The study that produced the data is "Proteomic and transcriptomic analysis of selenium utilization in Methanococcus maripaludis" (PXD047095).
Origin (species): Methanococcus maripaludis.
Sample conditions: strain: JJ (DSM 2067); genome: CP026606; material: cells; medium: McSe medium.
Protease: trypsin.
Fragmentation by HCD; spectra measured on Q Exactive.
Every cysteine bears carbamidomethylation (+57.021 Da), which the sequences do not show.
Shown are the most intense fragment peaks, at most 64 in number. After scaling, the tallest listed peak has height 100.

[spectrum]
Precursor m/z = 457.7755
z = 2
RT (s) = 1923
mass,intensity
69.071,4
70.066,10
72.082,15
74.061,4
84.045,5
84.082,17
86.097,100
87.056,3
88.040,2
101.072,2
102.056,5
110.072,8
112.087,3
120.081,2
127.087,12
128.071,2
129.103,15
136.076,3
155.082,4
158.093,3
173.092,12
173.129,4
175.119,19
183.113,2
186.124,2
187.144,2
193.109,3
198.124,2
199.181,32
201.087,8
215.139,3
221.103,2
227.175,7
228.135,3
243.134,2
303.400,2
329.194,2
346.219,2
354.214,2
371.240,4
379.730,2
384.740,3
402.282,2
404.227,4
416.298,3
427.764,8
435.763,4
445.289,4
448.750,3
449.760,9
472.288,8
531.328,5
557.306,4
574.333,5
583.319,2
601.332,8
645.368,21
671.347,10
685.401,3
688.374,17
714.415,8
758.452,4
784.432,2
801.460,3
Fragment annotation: 72.082 immonium V, 84.045 immonium E-18, 86.097 immonium L/I, 87.056 immonium N, 102.056 immonium E, 112.087 immonium R-17, 158.093 y1-17, 175.119 y1, 199.181 a2, 227.175 b2, 228.135 int LN, 329.194 y2-17, 346.219 y2, 445.289 y3, 557.306 y4-17, 574.333 y4, 671.347 y5-17, 688.374 y5, 784.432 y6-17, 801.460 y6
Top candidate: ILNEVK[Carbamyl]R [very likely]
Modified residues: carbamylation on K6 | Molecular formula: C39H71N13O12 | Calculated monoisotopic mass: 913.5345 Da | Mass error: +2.1 ppm | Intensity explained: 52% | Backbone bonds with an ion: 6 of 6 | Order not shown by the fragments: none